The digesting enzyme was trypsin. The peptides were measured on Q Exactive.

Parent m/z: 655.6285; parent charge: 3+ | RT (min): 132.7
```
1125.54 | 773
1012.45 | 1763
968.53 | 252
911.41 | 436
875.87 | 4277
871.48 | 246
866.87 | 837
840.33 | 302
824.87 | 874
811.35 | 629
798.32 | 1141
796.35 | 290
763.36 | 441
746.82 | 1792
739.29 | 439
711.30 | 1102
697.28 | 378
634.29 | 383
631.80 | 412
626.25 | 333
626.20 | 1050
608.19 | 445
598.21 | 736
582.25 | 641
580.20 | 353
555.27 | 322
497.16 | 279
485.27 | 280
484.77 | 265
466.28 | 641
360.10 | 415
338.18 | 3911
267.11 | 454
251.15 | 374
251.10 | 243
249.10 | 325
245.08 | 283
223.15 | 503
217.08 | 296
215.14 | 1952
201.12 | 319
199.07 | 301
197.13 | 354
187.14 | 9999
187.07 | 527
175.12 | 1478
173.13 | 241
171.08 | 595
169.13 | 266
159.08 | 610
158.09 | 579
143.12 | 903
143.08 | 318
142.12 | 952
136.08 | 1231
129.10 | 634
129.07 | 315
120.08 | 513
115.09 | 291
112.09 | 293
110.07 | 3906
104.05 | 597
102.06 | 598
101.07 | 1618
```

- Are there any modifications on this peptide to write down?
  No, nothing to report.

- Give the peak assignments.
  102.06,E immonium
110.07,H immonium
112.09,R-NH3 immonium
136.08,Y immonium
158.09,y1-NH3
175.12,y1
187.14,a2
197.13,b2-H2O
199.07,internal TD-H2O
215.14,b2
217.08,internal TD
223.15,internal HI-CO
245.08,internal ED
249.10,internal EH-H2O
251.15,internal HI
267.11,internal EH
338.18,y2
360.10,internal EDD
497.16,internal DDEH
582.25,y4
631.80,y10++
697.28,y5
798.32,y6
811.35,y13++
840.33,b7
866.87,y14-H2O++
875.87,y14++
911.41,y7
1012.45,y8
1125.54,y9

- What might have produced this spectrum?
  TIEDDEHITITDEDYR (confidence 0.99)